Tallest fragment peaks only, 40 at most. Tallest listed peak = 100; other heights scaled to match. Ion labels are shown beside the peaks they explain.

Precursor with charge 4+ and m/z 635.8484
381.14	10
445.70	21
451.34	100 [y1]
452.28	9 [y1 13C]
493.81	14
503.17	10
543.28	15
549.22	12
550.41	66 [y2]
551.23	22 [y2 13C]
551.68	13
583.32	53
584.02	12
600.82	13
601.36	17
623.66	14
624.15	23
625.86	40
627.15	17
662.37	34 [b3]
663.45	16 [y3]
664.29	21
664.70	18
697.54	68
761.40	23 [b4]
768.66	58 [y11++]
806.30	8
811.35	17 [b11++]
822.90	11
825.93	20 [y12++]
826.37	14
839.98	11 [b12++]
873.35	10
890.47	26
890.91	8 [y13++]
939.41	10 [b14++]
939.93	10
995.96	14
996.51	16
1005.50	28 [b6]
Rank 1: [TMTpro]-EVEVEDPYENLGAQLVK[TMTpro]
Probability: 90%
Alternative assignments: n/a
Calculated monoisotopic mass: 2539.3667 Da
Intensity explained: 46%
Cleavages seen: 9 of 16
Protein's organism: Streptomyces formicae
Measured neutral mass: 2539.364 Da
Order not shown by the fragments: E1-E3, P7-L11, A13-Q14

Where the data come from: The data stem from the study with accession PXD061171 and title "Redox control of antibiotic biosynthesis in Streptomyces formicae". In terms of species, the sample is from Streptomyces formicae. Conditions of this sample: material: whole-cell biomass; medium: SFM agar; time: 5 days growth. Proteins were digested with trypsin. Fragmentation was carried out by CID, with Orbitrap Eclipse as the instrument. MS2 resolution: low (0.5 m/z tolerance).